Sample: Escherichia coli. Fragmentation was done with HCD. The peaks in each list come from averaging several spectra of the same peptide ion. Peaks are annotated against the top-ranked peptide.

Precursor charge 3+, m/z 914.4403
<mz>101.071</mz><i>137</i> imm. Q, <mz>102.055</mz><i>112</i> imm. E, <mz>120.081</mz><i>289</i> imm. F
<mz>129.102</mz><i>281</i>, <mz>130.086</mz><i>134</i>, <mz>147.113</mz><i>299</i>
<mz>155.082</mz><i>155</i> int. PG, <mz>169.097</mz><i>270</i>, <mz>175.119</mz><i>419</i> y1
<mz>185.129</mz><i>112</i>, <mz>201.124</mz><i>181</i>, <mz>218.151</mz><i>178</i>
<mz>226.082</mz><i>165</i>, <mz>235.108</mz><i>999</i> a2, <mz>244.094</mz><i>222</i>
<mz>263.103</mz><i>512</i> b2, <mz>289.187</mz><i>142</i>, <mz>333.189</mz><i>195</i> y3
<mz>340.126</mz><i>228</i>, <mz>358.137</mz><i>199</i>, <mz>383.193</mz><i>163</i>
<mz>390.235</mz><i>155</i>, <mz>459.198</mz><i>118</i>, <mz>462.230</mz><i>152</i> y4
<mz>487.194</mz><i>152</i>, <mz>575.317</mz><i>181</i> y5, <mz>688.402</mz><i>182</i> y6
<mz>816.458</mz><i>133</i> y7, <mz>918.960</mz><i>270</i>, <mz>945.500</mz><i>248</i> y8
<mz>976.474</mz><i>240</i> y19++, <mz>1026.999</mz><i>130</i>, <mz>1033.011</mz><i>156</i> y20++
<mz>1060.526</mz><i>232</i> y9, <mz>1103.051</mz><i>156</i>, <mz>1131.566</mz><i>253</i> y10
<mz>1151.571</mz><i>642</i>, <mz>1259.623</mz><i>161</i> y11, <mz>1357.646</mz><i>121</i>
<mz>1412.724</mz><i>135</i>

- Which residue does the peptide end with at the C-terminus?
  Arginine (R)

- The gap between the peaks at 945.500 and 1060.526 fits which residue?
  A residue mass of 115.027, that of aspartate (D), matches the observed gap of 115.026.

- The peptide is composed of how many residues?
  26 amino acid residues.

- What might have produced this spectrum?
  DFLPGM(ox)LDATAGGVVQADEQLLESAR and a sodium ion in place of a proton (+21.982 Da), position not fixed by the fragments
Estimated probability: 98%
Other contenders: nothing close